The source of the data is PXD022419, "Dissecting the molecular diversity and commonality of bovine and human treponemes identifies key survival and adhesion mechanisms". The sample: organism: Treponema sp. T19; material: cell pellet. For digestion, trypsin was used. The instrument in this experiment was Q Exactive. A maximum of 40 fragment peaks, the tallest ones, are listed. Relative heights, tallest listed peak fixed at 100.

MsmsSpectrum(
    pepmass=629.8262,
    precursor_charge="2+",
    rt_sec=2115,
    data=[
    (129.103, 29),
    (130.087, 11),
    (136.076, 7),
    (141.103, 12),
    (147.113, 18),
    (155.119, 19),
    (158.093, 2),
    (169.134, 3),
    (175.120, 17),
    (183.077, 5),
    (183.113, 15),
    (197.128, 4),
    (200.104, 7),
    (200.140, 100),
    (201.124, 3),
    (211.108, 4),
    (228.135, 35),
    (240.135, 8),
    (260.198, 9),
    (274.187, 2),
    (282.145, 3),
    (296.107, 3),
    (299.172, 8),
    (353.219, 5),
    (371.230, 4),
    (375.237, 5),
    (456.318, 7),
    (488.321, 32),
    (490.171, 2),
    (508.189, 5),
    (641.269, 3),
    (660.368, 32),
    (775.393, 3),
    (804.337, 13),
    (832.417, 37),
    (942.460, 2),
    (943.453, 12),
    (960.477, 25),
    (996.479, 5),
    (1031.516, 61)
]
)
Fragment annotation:
200.140  a(2)
1031.516  y(10)
832.417  y(8)
228.135  b(2)
660.368  y(6)
488.321  y(4)
960.477  y(9)
175.120  y(1)
183.113  int. TV-18
943.453  y(9)-17
299.172  b(3)
200.104  int. AQ
375.237  y(3)
211.108  b(2)-17
775.393  y(7)
282.145  b(3)-17
201.124  int. TV
274.187  y(2)
942.460  y(9)-18
158.093  y(1)-17
Ranked matches:
1) NIAQGDGDLTVR (confidence 0.99)
Mods: none
Theoretical neutral mass: 1257.6313 Da
Explained intensity: 70%
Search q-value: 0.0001
Precursor neutral mass: 1257.638 Da
Residues the ladder does not order: N1-I2, G7-D8